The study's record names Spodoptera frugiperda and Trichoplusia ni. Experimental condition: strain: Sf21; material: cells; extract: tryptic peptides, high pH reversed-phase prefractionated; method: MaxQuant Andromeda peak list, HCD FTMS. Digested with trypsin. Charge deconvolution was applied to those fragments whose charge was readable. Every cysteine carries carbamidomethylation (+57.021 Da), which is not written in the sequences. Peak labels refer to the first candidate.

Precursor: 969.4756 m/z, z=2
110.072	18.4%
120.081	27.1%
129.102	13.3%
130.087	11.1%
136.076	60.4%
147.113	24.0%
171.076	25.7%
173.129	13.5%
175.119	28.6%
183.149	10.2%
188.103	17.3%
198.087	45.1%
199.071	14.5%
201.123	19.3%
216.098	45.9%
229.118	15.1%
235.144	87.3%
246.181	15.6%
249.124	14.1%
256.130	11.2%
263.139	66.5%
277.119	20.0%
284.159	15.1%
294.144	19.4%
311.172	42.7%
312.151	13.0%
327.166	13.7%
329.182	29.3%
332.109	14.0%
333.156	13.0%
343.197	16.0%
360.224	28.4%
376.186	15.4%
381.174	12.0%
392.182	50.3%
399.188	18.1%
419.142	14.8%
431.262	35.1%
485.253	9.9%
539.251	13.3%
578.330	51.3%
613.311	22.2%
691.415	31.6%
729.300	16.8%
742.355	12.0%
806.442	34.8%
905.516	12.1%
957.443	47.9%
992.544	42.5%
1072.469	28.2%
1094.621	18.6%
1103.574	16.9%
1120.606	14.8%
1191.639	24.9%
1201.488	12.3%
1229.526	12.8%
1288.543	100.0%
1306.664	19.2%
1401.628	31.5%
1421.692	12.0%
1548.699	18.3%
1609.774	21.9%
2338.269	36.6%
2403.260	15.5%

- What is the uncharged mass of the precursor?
  1936.937 Da, found by subtracting 1.00728 from the m/z and multiplying the difference by 2.

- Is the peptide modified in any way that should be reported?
  No modifications to list.

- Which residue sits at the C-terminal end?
  It is lysine (K).

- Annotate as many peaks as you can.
  y5 (578.330), b2 (216.098), b2-18 (198.087), b3-18 (311.172), y9 (992.544), y4 (431.262), y7 (806.442), y6 (691.415), b3 (329.182), y3 (360.224), imm(F) (120.081), y11 (1191.639), y1 (147.113), y15 (1609.774), int(SI) (201.123), y12 (1306.664), b4-17 (399.188), a2 (188.103), y10-17 (1103.574), b7-18 (729.300), y3-17 (343.197), y2 (246.181), int(DIF) (376.186), int(DI) (229.118), y10 (1120.606), int(STDD) (419.142), b2-17 (199.071), int(TDD) (332.109), int(SI-28) (173.129), y1-18 (129.102), int(FAN) (333.156), b12-18 (1229.526), y8 (905.516), y13 (1421.692), y1-17 (130.087)

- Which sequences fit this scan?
  #1 QSISTDDAQSVDIFANVK (prob. 0.99)

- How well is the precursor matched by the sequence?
  Calc. m/z 969.4762, error -0.6 ppm.

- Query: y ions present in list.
  y1, y2, y3, y4, y5, y6, y7, y8, y9, y10, y11, y12, y13 and y15.

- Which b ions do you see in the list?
  b2 and b3.

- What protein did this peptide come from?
  Uncharacterized protein LOC118281272 isoform X11 (LOC118281272, A0A9R0EZA8, Spodoptera frugiperda), residues 1047 to 1064 (not unique: other genes encoding it, 1).